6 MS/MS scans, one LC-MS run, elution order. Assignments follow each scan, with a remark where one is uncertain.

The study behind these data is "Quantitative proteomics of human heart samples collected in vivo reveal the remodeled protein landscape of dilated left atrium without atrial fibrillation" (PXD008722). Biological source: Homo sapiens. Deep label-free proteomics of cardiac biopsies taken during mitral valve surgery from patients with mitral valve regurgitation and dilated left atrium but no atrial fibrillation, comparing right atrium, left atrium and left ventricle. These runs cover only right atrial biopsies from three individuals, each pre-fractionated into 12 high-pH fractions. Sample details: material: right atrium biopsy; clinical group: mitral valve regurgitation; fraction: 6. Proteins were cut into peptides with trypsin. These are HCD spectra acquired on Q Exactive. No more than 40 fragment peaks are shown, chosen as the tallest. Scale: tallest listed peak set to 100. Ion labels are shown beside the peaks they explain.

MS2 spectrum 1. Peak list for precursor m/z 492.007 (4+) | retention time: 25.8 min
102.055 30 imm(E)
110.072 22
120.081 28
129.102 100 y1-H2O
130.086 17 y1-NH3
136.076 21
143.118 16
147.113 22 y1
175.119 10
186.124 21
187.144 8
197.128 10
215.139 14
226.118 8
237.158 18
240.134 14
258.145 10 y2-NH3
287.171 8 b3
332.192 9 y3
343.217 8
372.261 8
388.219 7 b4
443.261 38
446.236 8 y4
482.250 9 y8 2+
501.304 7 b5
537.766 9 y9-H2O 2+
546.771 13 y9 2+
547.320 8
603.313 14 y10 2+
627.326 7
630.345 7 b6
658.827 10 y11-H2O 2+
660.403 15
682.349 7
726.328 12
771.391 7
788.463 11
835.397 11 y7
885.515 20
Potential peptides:
  TGKTIEELEKEM(+15.99)LNGQK at M+1 (almost certain)
Molecular formula: C82H142N22O31S
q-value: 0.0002

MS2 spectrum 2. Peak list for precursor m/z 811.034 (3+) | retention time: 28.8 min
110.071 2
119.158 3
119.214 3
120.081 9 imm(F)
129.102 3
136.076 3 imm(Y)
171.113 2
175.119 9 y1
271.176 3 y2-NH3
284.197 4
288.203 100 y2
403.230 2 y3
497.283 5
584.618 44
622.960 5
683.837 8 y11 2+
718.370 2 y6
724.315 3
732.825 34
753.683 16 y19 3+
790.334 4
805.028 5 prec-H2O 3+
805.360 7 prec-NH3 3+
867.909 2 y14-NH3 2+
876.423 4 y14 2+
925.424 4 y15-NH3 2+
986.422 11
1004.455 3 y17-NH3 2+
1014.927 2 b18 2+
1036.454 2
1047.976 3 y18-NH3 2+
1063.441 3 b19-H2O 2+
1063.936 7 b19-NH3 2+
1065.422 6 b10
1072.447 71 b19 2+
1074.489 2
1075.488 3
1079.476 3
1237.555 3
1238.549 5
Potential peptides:
  GDFSSAN(+0.98)NRDNTYNRVSEDLR (more likely than not)
  GDFSSANN(+0.98)RDNTYNRVSEDLR (less likely)

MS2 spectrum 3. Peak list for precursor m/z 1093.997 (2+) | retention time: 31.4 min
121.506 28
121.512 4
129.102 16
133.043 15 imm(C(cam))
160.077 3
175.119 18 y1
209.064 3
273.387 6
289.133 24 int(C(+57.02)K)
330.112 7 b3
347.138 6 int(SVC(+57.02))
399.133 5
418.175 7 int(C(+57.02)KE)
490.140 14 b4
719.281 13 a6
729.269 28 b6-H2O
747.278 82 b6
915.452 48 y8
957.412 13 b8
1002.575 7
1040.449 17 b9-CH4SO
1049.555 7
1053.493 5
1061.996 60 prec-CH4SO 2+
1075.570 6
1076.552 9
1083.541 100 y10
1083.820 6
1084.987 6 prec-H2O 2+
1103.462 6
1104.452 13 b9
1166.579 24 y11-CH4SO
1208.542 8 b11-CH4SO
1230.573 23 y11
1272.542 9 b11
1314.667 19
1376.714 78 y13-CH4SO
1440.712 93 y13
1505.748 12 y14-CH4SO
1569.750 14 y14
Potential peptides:
  C(+39.99)SVC(+57.02)KEPIM(+15.99)PAPGQEETVR (about even)

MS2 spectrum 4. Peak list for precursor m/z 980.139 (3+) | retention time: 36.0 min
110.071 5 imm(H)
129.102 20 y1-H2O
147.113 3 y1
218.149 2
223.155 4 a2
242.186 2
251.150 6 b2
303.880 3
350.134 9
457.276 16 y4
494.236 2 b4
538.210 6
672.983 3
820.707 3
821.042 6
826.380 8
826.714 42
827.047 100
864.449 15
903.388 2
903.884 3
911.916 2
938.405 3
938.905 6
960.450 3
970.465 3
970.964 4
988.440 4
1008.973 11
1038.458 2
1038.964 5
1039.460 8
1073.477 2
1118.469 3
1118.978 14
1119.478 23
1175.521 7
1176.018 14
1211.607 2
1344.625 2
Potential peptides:
  HLQDVTLKEGQTC(+57.02)TM(+15.99)TC(+57.02)QFSVPNVK at M+1 (about even)

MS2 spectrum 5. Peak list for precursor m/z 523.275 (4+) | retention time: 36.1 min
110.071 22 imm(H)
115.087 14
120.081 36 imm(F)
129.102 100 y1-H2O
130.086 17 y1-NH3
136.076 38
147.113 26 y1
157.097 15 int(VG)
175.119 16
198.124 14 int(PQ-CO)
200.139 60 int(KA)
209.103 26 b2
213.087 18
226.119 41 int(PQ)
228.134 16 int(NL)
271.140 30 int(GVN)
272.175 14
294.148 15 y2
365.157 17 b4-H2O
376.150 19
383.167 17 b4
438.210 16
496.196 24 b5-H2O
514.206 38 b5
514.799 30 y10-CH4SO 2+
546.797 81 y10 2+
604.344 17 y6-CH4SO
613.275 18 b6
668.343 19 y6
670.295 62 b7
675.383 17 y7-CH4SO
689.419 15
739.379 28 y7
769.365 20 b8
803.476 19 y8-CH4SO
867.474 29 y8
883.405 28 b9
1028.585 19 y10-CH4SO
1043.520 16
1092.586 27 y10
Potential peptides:
  AHSSMVGVNLPQKAGGFLM(+15.99)K at M+2 (almost certain)
Molecular formula: C91H150N26O26S2
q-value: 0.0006

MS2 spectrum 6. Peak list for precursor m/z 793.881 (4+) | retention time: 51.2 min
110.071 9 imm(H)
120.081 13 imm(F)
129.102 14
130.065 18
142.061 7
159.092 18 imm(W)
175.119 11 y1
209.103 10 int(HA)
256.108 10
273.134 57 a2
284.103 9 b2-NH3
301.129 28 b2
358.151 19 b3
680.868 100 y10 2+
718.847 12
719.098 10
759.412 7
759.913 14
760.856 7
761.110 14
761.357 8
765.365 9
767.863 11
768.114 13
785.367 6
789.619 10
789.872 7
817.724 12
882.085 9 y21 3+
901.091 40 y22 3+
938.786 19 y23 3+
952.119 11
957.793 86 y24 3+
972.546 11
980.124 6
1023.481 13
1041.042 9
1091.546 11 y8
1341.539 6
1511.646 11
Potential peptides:
  NWGLGGHAFC(+57.02)RNPDNDIRPWC(+57.02)FVLNR at M+1 (highly likely)
Molecular formula: C140H203N45O37S2
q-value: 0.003